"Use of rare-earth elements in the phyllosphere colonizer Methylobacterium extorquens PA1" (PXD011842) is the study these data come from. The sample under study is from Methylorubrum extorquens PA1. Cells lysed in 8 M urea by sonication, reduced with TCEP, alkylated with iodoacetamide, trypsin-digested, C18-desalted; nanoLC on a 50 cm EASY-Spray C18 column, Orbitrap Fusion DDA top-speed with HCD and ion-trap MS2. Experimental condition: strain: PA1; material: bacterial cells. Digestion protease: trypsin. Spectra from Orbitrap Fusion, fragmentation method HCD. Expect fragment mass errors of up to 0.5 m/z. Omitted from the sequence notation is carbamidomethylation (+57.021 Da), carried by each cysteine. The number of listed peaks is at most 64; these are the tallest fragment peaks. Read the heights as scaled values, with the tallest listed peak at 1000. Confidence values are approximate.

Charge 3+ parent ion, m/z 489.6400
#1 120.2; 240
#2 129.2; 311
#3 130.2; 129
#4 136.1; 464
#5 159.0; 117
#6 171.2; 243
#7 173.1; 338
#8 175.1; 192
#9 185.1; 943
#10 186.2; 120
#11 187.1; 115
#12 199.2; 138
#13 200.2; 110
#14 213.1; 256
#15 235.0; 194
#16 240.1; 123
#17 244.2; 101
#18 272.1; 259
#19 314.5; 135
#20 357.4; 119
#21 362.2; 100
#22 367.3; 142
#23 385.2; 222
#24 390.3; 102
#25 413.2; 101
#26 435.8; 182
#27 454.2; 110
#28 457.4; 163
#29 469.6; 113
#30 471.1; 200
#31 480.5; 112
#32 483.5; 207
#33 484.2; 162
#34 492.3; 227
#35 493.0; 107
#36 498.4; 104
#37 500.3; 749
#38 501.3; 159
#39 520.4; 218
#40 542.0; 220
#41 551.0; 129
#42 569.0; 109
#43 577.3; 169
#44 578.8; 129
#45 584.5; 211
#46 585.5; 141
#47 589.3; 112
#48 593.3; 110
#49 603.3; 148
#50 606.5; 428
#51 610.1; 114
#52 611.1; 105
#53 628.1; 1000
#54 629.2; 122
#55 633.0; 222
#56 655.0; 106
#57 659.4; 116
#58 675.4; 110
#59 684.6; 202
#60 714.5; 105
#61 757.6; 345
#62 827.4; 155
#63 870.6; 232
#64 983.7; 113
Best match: VLTAVLLEKPGK[Carbamyl]R
Conf.: possible, 60%
Neutral mass: 1465.898 Da
Annotation:
mz,ion
628.1,y11^2
185.1,a2
500.3,y4
757.6,y6
213.1,b2
870.6,y7
492.3,y8^2
385.2,b4 or y3-18
542.0,y9^2
684.6,y12^2
175.1,y1
435.8,y7^2
577.3,y10^2
484.2,b5 or b9^2
501.3,y4 M+1
983.7,y8